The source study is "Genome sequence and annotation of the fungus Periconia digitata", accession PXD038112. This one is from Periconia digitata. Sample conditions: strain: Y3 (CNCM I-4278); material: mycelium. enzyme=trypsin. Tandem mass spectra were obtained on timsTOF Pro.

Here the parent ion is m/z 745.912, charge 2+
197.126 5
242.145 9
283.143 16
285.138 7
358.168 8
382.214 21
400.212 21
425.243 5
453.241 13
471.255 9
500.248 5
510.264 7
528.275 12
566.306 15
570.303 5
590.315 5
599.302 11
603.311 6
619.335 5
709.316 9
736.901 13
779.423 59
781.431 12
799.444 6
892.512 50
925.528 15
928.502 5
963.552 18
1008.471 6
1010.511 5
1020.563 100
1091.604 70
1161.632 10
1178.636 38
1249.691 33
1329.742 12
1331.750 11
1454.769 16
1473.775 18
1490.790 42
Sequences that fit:
- AAVASAGALNVFLMR | 99%
Calculated monoisotopic mass: 1489.8075 Da
Intensity explained: 67%
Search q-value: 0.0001
Species: Periconia digitata
Identified fragments:
197.126 5 unassigned
242.145 9 unassigned
283.143 16 unassigned
285.138 7 unassigned
358.168 8 unassigned
382.214 21 b5-H2O
400.212 21 b5
425.243 5 unassigned
453.241 13 b6-H2O
471.255 9 b6
500.248 5 unassigned
510.264 7 b7-H2O
528.275 12 b7
566.306 15 y4
570.303 5 unassigned
590.315 5 unassigned
599.302 11 unassigned
603.311 6 unassigned
619.335 5 unassigned
709.316 9 unassigned
736.901 13 prec-H2O++
779.423 59 y6
781.431 12 unassigned
799.444 6 unassigned
892.512 50 y7
925.528 15 b11
928.502 5 unassigned
963.552 18 y8
1008.471 6 unassigned
1010.511 5 unassigned
1020.563 100 y9
1091.604 70 y10
1161.632 10 unassigned
1178.636 38 y11
1249.691 33 y12
1329.742 12 unassigned
1331.750 11 unassigned
1454.769 16 unassigned
1473.775 18 unassigned
1490.790 42 unassigned